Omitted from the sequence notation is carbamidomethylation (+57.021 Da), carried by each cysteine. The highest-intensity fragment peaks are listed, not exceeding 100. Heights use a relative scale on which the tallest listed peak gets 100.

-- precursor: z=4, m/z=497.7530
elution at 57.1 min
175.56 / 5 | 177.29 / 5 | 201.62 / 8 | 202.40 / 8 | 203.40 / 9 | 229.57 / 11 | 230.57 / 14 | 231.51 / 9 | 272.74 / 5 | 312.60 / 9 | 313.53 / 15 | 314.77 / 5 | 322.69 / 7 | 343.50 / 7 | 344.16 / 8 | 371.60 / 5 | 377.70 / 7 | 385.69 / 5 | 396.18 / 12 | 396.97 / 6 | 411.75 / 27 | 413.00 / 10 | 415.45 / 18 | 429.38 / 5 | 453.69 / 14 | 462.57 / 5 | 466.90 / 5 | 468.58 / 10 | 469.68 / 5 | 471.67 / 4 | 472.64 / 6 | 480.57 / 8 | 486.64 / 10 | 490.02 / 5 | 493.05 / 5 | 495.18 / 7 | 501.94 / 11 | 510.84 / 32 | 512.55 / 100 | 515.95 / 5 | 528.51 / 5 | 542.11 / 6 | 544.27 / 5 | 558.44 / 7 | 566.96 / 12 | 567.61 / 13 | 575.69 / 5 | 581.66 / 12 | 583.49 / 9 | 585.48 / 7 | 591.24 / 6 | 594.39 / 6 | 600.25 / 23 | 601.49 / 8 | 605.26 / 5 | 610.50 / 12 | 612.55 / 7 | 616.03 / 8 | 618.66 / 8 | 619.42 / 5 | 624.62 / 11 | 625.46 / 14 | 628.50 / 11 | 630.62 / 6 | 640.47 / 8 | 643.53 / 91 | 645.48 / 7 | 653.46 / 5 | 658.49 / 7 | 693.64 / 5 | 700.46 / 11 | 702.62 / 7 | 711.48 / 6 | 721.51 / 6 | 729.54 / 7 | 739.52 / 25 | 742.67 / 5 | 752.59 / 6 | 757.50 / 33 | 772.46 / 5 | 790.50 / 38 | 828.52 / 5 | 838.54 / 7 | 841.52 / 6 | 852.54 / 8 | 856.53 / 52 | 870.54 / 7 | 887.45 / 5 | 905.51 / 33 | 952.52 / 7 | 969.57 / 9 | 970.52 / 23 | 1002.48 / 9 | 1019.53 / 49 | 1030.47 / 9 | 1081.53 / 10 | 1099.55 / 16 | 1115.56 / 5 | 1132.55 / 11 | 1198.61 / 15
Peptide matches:
1. VEEKVDGVINDFMTVHR, 0.99
Mods: none
Calculated mass: 1986.9833 Da
Bonds covered: 9 of 16
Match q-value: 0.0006
Protein match: Phospholipase A2 inhibitor alpha-like protein (LOC110083680, A0A6J0UB20)
Species: Pogona vitticeps
Precursor neutral mass: 1986.983 Da
Order not fixed by the main ion series: V1-V5, T14-R17
Peak annotations: 512.55: y4, 643.53: y5, 856.53: b8, 1019.53: y8, 790.50: y6, 905.51: y7, 757.50: b7, 600.25: b11(2+), 1198.61: b11, 625.46: y5-H2O, 566.96: y9(2+), 700.46: b6, 1132.55: y9, 969.57: b9, 1002.48: y8-NH3, 585.48: b5, 838.54: b8-H2O, 772.46: y6-H2O

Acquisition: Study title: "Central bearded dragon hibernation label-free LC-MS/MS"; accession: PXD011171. This sample is of Pogona vitticeps origin. Cleaved with trypsin. Analysis was carried out on Orbitrap Fusion Lumos. Fragments were measured at unit resolution, so match them within 0.5 m/z.